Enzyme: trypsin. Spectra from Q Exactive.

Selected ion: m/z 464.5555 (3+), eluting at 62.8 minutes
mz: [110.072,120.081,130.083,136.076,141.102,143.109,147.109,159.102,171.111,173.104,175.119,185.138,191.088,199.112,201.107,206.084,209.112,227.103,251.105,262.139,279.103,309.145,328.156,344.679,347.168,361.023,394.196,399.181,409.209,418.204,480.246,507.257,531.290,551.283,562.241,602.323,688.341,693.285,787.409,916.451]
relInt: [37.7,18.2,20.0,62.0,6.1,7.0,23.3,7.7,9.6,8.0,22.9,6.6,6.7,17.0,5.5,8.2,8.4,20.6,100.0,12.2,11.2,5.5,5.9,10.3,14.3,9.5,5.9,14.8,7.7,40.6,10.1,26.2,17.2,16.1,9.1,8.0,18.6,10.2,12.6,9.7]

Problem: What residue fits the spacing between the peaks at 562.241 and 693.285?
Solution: The separation is 131.044, consistent with methionine (M) at residue mass 131.040.

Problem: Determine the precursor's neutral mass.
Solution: With 1.00728 as the proton mass, (m/z − 1.00728) × 3 = 1390.645 Da.

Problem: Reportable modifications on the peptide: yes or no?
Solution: No, none.

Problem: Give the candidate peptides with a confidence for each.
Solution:
1) FNHYMPAIAGDR (confidence 0.99)

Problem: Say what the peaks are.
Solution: 175.119 = y1 | 347.168 = y3 | 418.204 = y4 | 531.290 = y5 | 602.323 = y6 | 399.181 = b3 | 562.241 = b4 | 693.285 = b5 | 191.088 = b3-18^2+ | 110.072 = immonium H | 120.081 = immonium F | 136.076 = immonium Y
Further peaks fit a co-eluting peptide: DYTPEVHAAFDK, charge 3, m/z 464.89; its peaks: 262.139 = y2 | 409.209 = y3 | 480.246 = y4 | 551.283 = y5 | 688.341 = y6 | 787.409 = y7 | 916.451 = y8